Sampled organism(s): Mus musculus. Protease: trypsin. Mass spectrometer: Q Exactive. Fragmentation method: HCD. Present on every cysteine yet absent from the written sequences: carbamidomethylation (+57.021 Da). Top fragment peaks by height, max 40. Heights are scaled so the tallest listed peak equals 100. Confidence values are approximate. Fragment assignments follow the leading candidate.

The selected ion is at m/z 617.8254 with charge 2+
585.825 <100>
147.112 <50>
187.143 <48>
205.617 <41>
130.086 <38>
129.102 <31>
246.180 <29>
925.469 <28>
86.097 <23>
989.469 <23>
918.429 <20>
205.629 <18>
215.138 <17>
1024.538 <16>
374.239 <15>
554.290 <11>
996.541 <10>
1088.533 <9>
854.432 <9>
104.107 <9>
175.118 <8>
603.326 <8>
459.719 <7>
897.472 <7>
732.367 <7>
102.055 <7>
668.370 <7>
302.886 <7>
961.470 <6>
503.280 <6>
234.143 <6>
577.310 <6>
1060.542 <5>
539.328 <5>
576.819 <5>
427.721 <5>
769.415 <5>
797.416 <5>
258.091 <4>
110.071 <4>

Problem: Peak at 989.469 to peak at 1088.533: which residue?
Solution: Observed difference: 99.064. Matching residue: valine (V). Residue mass: 99.068.

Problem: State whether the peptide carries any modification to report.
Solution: Yes, the peptide bears oxidation on M2.

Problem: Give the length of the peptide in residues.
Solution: 11 residues long.

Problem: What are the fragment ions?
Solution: 147.112 [y1], 246.180 [y2], 374.239 [y4], 503.280 [y5], 603.326 [b5], 732.367 [b6], 918.429 [b8], 459.719 [b8²⁺], 989.469 [b9], 1088.533 [b10], 129.102 [y1-H2O], 130.086 [y1-NH3], 539.328 [b5-CH4SO], 668.370 [b6-CH4SO], 797.416 [b7-CH4SO], 854.432 [b8-CH4SO], 925.469 [b9-CH4SO], 1024.538 [b10-CH4SO], 961.470 [a9], 1060.542 [a10], 585.825 [precursor-CH4SO²⁺], 86.097 [imm(L/I)], 102.055 [imm(E)]

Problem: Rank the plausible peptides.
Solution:
* RM[+15.9949]SLVEEGAVK (99%)

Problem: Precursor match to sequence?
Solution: Calculated m/z 617.8266 implies an error of -2.0 ppm.

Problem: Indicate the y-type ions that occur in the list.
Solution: y1, y2, y4 and y5.

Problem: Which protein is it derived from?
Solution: Glycogen phosphorylase, muscle form (Pygm, Q9WUB3), residues 428 to 438 (shared; other genes: 1).